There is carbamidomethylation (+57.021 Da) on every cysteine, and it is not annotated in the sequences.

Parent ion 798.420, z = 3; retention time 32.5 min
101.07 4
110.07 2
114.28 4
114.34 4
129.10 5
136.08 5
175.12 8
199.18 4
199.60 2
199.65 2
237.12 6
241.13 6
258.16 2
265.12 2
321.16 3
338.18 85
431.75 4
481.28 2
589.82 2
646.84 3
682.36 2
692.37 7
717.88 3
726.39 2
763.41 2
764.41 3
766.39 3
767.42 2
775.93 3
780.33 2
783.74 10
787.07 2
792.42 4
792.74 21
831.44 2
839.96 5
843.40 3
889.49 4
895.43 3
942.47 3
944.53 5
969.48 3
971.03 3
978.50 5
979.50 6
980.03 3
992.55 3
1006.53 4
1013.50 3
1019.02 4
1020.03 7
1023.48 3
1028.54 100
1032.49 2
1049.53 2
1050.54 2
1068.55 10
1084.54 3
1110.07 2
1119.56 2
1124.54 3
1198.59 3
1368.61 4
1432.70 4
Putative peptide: TRVVSYRVPHNAAVQVYDYR, very strong, 99%
PTMs: none
Formula: C107H165N33O30
Calculated monoisotopic mass: 2392.2400 Da
Intensity explained: 77%
Bonds covered: 15 of 19
From protein: Major vault protein (MVP, Q14764)
Residues: 455-474
Neutral mass: 2392.238 Da
Order taken from the database: T1-R2, S5-R7, P9-H10
Fragment annotation: 175.12 is y1, 338.18 is y2, 843.40 is y6, 942.47 is y7, 1013.50 is y8, 1084.54 is y9, 1198.59 is y10, 1432.70 is y12, 766.39 is y13^2, 969.48 is y16^2, 1019.02 is y17^2, 1068.55 is y18^2, 258.16 is b2, 431.75 is b7^2, 481.28 is b8^2, 726.39 is b13^2, 775.93 is b14^2, 839.96 is b15^2, 889.49 is b16^2, 971.03 is b17^2, 1028.54 is b18^2, 1110.07 is b19^2, 321.16 is y2-NH3, 241.13 is b2-NH3, 944.53 is b8-NH3, 589.82 is b10-NH3^2, 646.84 is b11-NH3^2, 682.36 is b12-NH3^2, 717.88 is b13-NH3^2, 767.42 is b14-NH3^2, 831.44 is b15-NH3^2, 1020.03 is b18-NH3^2, 792.42 is p-H2O^3, 792.74 is p-NH3^3, 101.07 is immonium Q, 110.07 is immonium H, 136.08 is immonium Y

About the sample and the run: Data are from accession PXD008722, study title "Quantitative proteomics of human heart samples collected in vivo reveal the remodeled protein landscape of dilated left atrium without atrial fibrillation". Sample from Homo sapiens. Conditions of this sample: material: right atrium biopsy; clinical group: mitral valve regurgitation; fraction: 3. Proteins were subjected to digestion with trypsin. Mass spectrometer: Q Exactive. Fragmentation method: HCD.